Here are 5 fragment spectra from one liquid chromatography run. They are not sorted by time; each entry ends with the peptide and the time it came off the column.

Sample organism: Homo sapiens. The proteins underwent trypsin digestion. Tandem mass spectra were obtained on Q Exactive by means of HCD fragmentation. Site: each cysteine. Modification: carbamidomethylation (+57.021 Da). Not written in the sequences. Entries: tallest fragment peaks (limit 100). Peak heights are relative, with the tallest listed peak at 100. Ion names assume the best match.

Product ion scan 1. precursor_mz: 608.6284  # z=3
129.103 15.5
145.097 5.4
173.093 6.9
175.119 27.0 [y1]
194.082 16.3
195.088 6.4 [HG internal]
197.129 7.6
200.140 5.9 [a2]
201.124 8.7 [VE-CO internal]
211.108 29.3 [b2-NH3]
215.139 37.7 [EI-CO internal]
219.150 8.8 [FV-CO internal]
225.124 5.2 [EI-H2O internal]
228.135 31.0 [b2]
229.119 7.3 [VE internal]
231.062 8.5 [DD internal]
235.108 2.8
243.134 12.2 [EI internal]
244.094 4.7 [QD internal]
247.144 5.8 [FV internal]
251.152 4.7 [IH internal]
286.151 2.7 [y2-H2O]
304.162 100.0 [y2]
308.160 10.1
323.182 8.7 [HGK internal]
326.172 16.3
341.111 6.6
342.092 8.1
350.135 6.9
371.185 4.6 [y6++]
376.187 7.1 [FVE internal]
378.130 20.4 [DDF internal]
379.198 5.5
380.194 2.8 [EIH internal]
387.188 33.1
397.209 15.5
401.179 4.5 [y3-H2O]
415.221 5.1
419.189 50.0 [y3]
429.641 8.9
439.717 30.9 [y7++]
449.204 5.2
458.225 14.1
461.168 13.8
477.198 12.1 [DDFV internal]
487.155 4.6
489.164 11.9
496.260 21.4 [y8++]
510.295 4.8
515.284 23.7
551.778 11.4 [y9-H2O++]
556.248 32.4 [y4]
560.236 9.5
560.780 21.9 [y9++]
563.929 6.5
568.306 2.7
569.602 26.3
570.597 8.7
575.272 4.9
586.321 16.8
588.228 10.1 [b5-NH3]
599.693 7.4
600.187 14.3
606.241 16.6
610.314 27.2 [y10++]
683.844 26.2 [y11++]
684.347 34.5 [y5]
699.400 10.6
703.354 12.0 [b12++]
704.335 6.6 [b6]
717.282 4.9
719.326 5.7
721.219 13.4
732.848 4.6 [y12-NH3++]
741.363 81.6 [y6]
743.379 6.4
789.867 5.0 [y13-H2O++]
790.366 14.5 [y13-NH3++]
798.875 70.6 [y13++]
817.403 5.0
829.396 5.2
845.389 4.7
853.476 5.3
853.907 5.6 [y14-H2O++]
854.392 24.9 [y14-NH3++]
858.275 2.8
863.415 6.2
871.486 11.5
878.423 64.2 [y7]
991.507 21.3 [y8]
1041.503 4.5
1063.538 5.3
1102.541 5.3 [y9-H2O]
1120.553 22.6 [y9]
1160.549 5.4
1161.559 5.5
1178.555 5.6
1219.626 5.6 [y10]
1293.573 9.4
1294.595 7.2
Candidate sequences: {"VQDDFVEIHGKHN[+0.9840]ER": "confident"}
RT (min): 23.7

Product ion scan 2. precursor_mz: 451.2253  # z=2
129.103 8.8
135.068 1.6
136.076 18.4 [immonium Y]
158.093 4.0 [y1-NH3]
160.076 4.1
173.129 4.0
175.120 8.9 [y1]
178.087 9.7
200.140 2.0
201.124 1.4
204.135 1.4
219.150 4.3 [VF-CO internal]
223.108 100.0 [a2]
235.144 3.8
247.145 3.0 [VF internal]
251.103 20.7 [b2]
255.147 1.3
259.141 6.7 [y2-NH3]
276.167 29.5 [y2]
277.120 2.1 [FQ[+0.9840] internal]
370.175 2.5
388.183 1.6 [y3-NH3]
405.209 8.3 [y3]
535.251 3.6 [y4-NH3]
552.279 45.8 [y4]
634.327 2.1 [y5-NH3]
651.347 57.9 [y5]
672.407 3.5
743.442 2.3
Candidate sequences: {"SYVFQ[+0.9840]TR": "confident"}
RT (min): 28.1

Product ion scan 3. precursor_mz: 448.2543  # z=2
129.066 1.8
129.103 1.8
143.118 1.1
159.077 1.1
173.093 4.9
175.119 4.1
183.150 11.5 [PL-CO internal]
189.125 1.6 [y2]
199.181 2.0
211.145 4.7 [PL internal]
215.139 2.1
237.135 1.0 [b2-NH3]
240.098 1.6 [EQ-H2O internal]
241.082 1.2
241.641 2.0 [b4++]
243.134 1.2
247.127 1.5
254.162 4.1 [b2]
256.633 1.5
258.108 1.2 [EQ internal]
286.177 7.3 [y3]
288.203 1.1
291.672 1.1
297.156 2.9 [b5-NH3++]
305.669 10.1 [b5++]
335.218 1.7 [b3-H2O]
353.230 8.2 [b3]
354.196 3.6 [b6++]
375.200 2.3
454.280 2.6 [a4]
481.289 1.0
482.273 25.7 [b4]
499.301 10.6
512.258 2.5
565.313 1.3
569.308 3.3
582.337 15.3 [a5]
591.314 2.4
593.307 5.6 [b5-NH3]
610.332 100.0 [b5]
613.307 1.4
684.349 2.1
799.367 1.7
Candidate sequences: {"RPVEQPLG": "confident"}
RT (min): 22.3

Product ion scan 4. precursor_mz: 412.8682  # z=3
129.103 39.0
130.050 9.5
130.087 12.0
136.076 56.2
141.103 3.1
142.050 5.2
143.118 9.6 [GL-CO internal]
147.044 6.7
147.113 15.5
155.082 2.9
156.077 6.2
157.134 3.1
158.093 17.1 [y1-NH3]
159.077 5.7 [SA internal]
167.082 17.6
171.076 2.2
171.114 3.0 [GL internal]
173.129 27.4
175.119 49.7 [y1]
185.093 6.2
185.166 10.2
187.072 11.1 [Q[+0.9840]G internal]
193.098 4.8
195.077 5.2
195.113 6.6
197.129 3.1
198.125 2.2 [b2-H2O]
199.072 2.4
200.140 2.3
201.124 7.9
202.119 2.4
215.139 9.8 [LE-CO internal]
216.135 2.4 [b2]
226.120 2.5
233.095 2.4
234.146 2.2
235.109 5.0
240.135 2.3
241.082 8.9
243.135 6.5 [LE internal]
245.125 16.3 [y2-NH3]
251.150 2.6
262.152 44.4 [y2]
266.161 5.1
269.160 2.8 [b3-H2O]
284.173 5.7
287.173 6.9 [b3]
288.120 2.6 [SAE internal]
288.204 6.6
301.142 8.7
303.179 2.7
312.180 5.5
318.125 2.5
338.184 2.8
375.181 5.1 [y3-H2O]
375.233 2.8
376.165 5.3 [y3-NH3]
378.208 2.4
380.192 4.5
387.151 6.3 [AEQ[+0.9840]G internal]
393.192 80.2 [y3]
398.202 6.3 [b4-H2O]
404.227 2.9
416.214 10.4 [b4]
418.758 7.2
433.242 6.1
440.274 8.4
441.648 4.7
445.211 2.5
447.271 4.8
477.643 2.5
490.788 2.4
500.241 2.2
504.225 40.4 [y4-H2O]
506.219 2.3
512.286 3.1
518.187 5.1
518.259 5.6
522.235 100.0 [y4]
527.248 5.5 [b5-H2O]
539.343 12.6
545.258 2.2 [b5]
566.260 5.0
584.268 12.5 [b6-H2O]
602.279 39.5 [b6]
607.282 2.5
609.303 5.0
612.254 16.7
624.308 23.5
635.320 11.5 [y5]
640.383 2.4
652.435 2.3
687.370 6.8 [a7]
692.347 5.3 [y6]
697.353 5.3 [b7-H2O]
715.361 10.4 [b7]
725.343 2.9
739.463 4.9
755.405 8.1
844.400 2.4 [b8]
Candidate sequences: {"KSAEQ[+0.9840]GLEMSR": "confident"}
RT (min): 21.2

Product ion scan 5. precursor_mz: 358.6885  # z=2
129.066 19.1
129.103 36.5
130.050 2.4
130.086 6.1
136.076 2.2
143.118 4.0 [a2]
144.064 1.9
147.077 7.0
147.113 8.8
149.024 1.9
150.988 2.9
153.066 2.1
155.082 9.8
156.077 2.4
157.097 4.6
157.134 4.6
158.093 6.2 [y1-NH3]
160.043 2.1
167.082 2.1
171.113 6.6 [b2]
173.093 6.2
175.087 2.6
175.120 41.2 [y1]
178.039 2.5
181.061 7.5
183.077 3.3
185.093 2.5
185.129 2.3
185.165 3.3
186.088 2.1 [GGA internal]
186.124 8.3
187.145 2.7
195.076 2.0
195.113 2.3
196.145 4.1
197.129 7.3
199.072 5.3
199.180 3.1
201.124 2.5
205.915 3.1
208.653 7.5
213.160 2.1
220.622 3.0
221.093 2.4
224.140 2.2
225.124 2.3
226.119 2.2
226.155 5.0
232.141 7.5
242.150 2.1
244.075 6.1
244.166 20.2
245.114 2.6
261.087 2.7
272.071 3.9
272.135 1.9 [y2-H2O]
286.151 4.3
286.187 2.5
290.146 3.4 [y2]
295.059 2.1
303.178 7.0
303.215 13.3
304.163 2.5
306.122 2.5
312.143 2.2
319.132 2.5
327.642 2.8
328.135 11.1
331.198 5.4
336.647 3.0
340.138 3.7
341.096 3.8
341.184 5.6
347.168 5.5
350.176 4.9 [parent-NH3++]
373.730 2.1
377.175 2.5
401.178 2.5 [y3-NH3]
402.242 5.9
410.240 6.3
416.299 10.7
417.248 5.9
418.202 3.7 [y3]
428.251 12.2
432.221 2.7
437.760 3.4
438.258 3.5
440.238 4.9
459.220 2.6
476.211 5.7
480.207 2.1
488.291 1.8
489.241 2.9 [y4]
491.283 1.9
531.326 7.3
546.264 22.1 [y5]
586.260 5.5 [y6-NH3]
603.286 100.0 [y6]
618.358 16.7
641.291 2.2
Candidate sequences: {"IGGAQN[+0.9840]R": "fairly confident"}
RT (min): 12.3